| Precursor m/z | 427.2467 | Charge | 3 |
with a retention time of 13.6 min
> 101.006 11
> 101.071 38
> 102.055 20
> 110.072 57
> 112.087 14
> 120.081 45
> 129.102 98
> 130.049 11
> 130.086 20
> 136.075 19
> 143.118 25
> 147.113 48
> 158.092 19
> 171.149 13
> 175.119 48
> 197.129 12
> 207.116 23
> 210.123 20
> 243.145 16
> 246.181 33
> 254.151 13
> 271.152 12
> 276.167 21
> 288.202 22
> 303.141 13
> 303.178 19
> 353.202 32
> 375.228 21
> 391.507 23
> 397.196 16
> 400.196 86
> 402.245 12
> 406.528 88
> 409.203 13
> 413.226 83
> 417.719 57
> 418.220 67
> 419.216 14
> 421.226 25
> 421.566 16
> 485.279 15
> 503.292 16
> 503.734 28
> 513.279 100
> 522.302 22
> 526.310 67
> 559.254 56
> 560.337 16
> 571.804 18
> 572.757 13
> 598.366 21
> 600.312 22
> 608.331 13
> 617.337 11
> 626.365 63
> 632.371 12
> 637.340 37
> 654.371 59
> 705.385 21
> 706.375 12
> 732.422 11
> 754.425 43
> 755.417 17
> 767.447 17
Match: RNEILQIHTR (confidence 99%)
Monoisotopic mass: 1278.7157 Da; Intensity explained: 44%; Cleavages seen: 8 of 9; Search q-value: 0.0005; From protein: CDC48 cell division cycle protein family member (MMP0176, Q6M0U2); Residues: 350-359; Species: Methanococcus maripaludis; Measured neutral mass: 1278.718 Da; Termini: one end was not made by the enzyme
Peak annotations:
> 101.006 11 (?)
> 101.071 38 (immonium Q)
> 102.055 20 (immonium E)
> 110.072 57 (immonium H)
> 112.087 14 (immonium R-NH3)
> 120.081 45 (?)
> 129.102 98 (?)
> 130.049 11 (?)
> 130.086 20 (?)
> 136.075 19 (?)
> 143.118 25 (?)
> 147.113 48 (?)
> 158.092 19 (y1-NH3)
> 171.149 13 (?)
> 175.119 48 (y1)
> 197.129 12 (?)
> 207.116 23 (y3 2+)
> 210.123 20 (?)
> 243.145 16 (?)
> 246.181 33 (?)
> 254.151 13 (?)
> 271.152 12 (b2)
> 276.167 21 (y2)
> 288.202 22 (?)
> 303.141 13 (?)
> 303.178 19 (?)
> 353.202 32 (?)
> 375.228 21 (y6-H2O 2+)
> 391.507 23 (?)
> 397.196 16 (?)
> 400.196 86 (b3)
> 402.245 12 (?)
> 406.528 88 (?)
> 409.203 13 (?)
> 413.226 83 (y3)
> 417.719 57 (?)
> 418.220 67 (?)
> 419.216 14 (?)
> 421.226 25 (?)
> 421.566 16 (precursor-NH3 3+)
> 485.279 15 (?)
> 503.292 16 (?)
> 503.734 28 (?)
> 513.279 100 (b4)
> 522.302 22 (?)
> 526.310 67 (y4)
> 559.254 56 (?)
> 560.337 16 (?)
> 571.804 18 (?)
> 572.757 13 (?)
> 598.366 21 (a5)
> 600.312 22 (?)
> 608.331 13 (?)
> 617.337 11 (?)
> 626.365 63 (b5)
> 632.371 12 (?)
> 637.340 37 (y5-NH3)
> 654.371 59 (y5)
> 705.385 21 (?)
> 706.375 12 (?)
> 732.422 11 (?)
> 754.425 43 (b6)
> 755.417 17 (?)
> 767.447 17 (y6)

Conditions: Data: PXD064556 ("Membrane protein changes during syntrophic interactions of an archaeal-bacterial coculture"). The study covers Nitratidesulfovibrio vulgaris str. Hildenborough and Methanococcus maripaludis S2. Sample details: treatment: monoculture; material: whole cells; medium: CCMA medium, anaerobic, 37 °C; time: stationary phase. For digestion, trypsin was used. The spectra come from Orbitrap Exploris 480, and fragmentation was by HCD.